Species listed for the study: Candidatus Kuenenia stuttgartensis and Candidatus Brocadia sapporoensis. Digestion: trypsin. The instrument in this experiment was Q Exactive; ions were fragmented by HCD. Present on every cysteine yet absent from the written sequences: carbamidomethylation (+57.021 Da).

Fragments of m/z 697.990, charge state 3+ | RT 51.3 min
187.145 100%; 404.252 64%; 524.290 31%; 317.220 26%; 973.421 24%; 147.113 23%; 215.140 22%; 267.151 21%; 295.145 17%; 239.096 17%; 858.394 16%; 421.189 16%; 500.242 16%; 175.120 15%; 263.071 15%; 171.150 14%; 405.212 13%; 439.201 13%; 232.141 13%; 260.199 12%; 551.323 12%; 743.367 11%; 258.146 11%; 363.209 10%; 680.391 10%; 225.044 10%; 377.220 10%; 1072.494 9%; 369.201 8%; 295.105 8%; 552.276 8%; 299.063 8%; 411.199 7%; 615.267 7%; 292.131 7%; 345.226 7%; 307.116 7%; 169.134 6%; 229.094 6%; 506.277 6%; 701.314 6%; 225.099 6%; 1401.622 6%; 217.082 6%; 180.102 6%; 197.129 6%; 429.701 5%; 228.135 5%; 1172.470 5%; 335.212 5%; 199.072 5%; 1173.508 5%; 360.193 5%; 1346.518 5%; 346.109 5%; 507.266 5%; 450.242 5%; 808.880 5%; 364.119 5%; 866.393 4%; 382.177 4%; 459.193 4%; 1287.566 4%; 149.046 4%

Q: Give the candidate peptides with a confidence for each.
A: TLM[+15.9949]DTINNTVN[+0.9840]DKDMHGR, 0.99

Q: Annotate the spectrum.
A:
187.145,a2
973.421,y8
215.140,b2
858.394,y7
421.189,y7-NH3++
500.242,y4
175.120,y1
232.141,y2
743.367,y6
1072.494,y9
369.201,y3
615.267,y5
701.314,y12++
1401.622,y12
197.129,b2-H2O
429.701,y7++
346.109,internal M[+15.9949]DT-H2O
364.119,internal M[+15.9949]DT
459.193,b4-H2O

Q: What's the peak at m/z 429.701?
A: Ion y7++ is the peak at m/z 429.701: the last 7 residues (DKDMHGR), charge 2+.

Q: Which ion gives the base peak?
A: The signal at m/z 187.145 is annotated a2: the first 2 residues (TL), charge 1+, minus CO.

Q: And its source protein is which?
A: Hydrazine synthase subunit gamma (kuste2860, Q1Q0T3, Kuenenia stuttgartiensis), residues 317 to 334 (not unique: other genes encoding it, 1).